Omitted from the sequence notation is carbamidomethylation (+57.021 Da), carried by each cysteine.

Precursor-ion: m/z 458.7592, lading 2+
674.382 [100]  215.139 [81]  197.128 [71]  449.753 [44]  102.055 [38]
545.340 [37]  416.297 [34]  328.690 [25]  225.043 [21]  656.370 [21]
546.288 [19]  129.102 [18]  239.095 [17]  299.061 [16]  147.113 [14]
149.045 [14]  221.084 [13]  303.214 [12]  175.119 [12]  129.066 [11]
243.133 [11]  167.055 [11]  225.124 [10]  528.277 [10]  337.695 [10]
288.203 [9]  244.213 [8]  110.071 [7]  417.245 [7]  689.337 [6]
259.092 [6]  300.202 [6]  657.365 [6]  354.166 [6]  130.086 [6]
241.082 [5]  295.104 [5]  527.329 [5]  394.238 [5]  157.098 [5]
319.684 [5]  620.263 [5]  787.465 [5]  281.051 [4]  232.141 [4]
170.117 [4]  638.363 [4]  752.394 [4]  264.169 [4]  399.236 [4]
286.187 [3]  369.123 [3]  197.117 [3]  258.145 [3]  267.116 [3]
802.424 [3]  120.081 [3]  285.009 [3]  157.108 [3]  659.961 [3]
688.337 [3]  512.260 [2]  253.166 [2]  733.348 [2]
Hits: {"EIEELRK": 0.45, "EIEEIRK": 0.45}
Neutral mass: 915.504 Da
Ion assignments under the best match: a1 at 102.055, y1-18 at 129.102, y1-17 at 130.086, y1 at 147.113, a2 at 215.139, b2-18 at 225.124, int EE-18 at 241.082, b2 at 243.133, int EE at 259.092, y4-18^2 at 264.169, y2-17 at 286.187, y2 at 303.214, y5-18^2 at 328.690, y5^2 at 337.695, b3-18 at 354.166, y6^2 at 394.238, int ELR at 399.236, y3 at 416.297, p-18^2 at 449.753, y4-18 at 527.329, int EELR at 528.277, y4 at 545.340, y5-18 at 656.370, y5 at 674.382, b6-18 at 752.394, y6 at 787.465

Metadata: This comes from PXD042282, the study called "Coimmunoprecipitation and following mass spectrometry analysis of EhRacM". The sample was sourced from Entamoeba histolytica HM-1:IMSS. Digestion was done with trypsin. What were the spectra measured on? Orbitrap Fusion Lumos.